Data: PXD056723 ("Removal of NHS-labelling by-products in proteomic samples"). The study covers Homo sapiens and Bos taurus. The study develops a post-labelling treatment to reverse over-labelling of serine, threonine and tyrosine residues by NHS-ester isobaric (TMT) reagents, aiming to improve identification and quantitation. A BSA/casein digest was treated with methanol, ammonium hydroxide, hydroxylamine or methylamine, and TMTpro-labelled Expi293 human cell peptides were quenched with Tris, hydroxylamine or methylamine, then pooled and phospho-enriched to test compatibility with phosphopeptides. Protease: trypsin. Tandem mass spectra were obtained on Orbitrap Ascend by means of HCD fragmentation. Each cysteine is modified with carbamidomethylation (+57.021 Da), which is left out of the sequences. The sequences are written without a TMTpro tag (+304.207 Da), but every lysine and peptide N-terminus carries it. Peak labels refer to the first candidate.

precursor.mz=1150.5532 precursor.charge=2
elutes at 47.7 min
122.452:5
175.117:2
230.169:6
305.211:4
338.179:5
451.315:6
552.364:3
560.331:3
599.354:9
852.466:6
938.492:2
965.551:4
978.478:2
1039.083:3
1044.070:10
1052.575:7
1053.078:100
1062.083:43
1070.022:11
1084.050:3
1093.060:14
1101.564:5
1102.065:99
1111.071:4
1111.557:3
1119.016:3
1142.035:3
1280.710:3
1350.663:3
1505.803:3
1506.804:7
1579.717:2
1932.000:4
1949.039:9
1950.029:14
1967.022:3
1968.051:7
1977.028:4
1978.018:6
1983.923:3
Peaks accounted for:
mz,ion
305.211,intact tag
451.315,y1
552.364,y2
852.466,y5
965.551,y6
1101.564,precursor-H3PO4^2
1142.035,precursor-NH3^2
1350.663,b9-H3PO4
1505.803,y11
Assignment: S[+79.9663]RS[+79.9663]PESQVIGENTK
Probability correct: 85%
Other possibilities: none of these 15%
Mods: phosphorylation on S1 and phosphorylation on S3
Molecular formula: C78[13C]14H158N22[15N]4O37P2
Calculated mass: 2299.1108 Da
Bond coverage: 5 of 13
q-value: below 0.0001
Measured neutral mass: 2299.092 Da
Residues whose order the peaks leave open: S1-S3, P4-V8, G10-N12